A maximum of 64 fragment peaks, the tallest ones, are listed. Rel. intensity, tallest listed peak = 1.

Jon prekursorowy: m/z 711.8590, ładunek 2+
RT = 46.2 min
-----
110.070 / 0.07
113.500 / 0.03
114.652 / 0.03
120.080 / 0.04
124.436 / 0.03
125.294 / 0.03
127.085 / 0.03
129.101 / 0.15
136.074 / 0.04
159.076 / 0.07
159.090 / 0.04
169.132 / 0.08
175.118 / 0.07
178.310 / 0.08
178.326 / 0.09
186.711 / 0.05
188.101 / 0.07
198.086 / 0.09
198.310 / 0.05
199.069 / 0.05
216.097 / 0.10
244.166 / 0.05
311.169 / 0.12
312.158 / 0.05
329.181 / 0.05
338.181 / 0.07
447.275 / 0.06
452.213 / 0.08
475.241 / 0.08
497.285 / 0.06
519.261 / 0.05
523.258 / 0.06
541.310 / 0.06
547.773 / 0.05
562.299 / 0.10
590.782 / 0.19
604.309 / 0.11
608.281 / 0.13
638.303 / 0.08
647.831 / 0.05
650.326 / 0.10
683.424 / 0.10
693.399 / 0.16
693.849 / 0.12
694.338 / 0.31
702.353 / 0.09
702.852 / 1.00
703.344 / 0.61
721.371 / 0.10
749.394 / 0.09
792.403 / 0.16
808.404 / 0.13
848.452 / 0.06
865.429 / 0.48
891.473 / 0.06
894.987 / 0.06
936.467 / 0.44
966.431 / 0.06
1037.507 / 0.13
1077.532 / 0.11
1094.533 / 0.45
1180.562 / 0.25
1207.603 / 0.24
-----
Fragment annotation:
- y1, 175.118
- y2, 338.181
- y3, 475.241
- y4, 638.303
- y6, 808.404
- y7, 865.429
- y8, 936.467
- y9, 1037.507
- y9^2+, 519.261
- y10, 1094.533
- y10^2+, 547.773
- y11, 1207.603
- y11^2+, 604.309
- y12^2+, 647.831
- b2, 216.097
- b3, 329.181
- b2-H2O, 198.086
- b2-NH3, 199.069
- b3-H2O, 311.169
- b3-NH3, 312.158
- a2, 188.101
- precursor-H2O^2+, 702.852
- precursor-NH3^2+, 703.344
- int. GT, 159.076
- Imm-H, 110.070
- Imm-Y, 136.074
Proposed sequence: QSLGTAGGLYHYR (0.99)
Elemental formula: C63H95N19O19
Theoretical neutral mass: 1421.7052 Da
Precursor mass error: -1.2 ppm
Matched intensity: 59%
Neutral mass: 1421.703 Da
Stretches of unproven order: G8-L9

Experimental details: The study's record names Yarrowia lipolytica and Rhodotorula toruloides. Sample conditions: strain: IFO0880; material: cells; method: label-free data-dependent acquisition, Orbitrap Fusion Lumos. Digestion of the proteins employed trypsin. Method used for fragmentation: HCD.